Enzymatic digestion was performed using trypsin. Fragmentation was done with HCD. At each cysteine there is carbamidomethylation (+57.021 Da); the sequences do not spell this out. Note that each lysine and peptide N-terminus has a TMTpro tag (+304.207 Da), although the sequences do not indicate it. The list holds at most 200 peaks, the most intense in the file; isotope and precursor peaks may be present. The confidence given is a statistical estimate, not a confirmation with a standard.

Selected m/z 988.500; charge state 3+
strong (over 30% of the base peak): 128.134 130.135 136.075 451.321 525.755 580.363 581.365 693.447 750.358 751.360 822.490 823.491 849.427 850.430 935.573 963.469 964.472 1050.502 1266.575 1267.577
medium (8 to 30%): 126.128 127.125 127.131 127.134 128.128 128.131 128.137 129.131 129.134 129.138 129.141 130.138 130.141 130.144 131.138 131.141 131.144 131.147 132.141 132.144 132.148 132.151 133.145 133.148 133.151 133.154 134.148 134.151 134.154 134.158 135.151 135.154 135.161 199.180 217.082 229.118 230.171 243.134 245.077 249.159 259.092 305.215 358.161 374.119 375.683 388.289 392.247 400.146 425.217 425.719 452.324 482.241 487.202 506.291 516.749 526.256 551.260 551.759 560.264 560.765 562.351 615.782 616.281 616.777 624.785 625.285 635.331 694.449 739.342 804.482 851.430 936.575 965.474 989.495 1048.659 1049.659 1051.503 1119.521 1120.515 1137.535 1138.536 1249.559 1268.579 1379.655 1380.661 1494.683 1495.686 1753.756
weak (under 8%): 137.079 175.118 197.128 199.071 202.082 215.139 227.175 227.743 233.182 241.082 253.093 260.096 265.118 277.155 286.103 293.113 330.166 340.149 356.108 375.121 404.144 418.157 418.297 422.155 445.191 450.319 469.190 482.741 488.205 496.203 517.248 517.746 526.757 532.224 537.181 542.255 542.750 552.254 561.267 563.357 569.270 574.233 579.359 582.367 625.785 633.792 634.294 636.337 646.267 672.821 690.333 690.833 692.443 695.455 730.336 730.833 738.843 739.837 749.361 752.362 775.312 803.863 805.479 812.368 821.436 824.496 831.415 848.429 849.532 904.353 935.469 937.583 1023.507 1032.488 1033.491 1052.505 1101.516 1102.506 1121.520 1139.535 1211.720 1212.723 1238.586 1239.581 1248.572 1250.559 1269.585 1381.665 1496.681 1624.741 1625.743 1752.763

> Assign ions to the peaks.
451.321 -> y1, 580.363 -> y2, 693.447 -> y3, 822.490 -> y4, 935.573 -> y5, 1048.659 -> y6, 1211.720 -> y7, 392.247 -> b1, 506.291 -> b2, 635.331 -> b3, 750.358 -> b4, 849.427 -> b5, 963.469 -> b6, 1050.502 -> b7, 1137.535 -> b8, 1266.575 -> b9, 1379.655 -> b10, 1494.683 -> b11, 1752.763 -> b13, 562.351 -> y2-H2O, 804.482 -> y4-H2O, 831.415 -> b5-H2O, 1032.488 -> b7-H2O, 1119.521 -> b8-H2O, 1248.572 -> b9-H2O, 1249.559 -> b9-NH3, 821.436 -> a5, 935.469 -> a6, 1238.586 -> a9, 199.071 -> internal-SE-H2O, 199.180 -> internal-LI-CO, 202.082 -> internal-NS, 215.139 -> internal-EL-CO, 217.082 -> internal-SE, 227.175 -> internal-LI, 229.118 -> internal-LD, 241.082 -> internal-EE-H2O, 243.134 -> internal-EL, 245.077 -> internal-ED, 249.159 -> internal-YL-CO, 259.092 -> internal-EE, 265.118 -> internal-EY-CO, 277.155 -> internal-YL, 293.113 -> internal-EY, 330.166 -> internal-SEL, 340.149 -> internal-ELD-H2O, 356.108 -> internal-DEE-H2O, 358.161 -> internal-ELD, 374.119 -> internal-DEE, 404.144 -> internal-EEY-H2O, 418.157 -> internal-NSSE, 422.155 -> internal-EEY, 445.191 -> internal-SELD, 487.202 -> internal-ELDE, 537.181 -> internal-DEEY, 136.075 -> immonium Y, 305.215 -> tag ion, 126.128 -> reporter ion, 127.125 -> reporter ion, 127.131 -> reporter ion, 127.134 -> reporter ion, 128.128 -> reporter ion, 128.131 -> reporter ion, 128.134 -> reporter ion, 128.137 -> reporter ion, 129.131 -> reporter ion, 129.134 -> reporter ion, 129.138 -> reporter ion, 129.141 -> reporter ion, 130.135 -> reporter ion, 130.138 -> reporter ion, 130.141 -> reporter ion, 130.144 -> reporter ion, 131.138 -> reporter ion, 131.141 -> reporter ion, 131.144 -> reporter ion, 131.147 -> reporter ion, 132.141 -> reporter ion, 132.144 -> reporter ion, 132.148 -> reporter ion, 132.151 -> reporter ion, 133.145 -> reporter ion, 133.148 -> reporter ion, 133.151 -> reporter ion, 133.154 -> reporter ion, 134.148 -> reporter ion, 134.151 -> reporter ion, 134.154 -> reporter ion, 134.158 -> reporter ion, 135.151 -> reporter ion, 135.154 -> reporter ion, 135.161 -> reporter ion, 137.079 -> immonium Y+i, 260.096 -> internal-EE+i, 375.121 -> internal-DEE+i, 452.324 -> y1+i, 488.205 -> internal-ELDE+i, 563.357 -> y2-H2O+i, 581.365 -> y2+i, 582.367 -> y2+2i, 636.337 -> b3+i, 694.449 -> y3+i, 695.455 -> y3+2i, 751.360 -> b4+i, 752.362 -> b4+2i, 805.479 -> y4-H2O+i, 823.491 -> y4+i, 824.496 -> y4+2i, 850.430 -> b5+i, 851.430 -> b5+2i, 936.575 -> y5+i, 937.583 -> y5+2i, 964.472 -> b6+i, 965.474 -> b6+2i, 1033.491 -> b7-H2O+i, 1049.659 -> y6+i, 1051.503 -> b7+i, 1052.505 -> b7+2i, 1120.515 -> b8-H2O+i, 1121.520 -> b8-H2O+2i, 1138.536 -> b8+i, 1139.535 -> b8+2i, 1239.581 -> a9+i, 1250.559 -> b9-NH3+i, 1267.577 -> b9+i, 1268.579 -> b9+2i, 1269.585 -> b9+3i, 1380.661 -> b10+i, 1381.665 -> b10+2i, 1495.686 -> b11+i, 1496.681 -> b11+2i

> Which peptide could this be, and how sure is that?
SNEDVNSSELDEEYLIELEK
Reliability: high, 99%
Alternative assignments: n/a

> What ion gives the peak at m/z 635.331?
The ion b3 gives the peak at m/z 635.331; it corresponds to the first 3 residues (SNE), charge 1+.

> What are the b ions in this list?
b1, b2, b3, b4, b5, b6, b7, b8, b9, b10, b11 and b13.

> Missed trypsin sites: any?
The peptide contains none.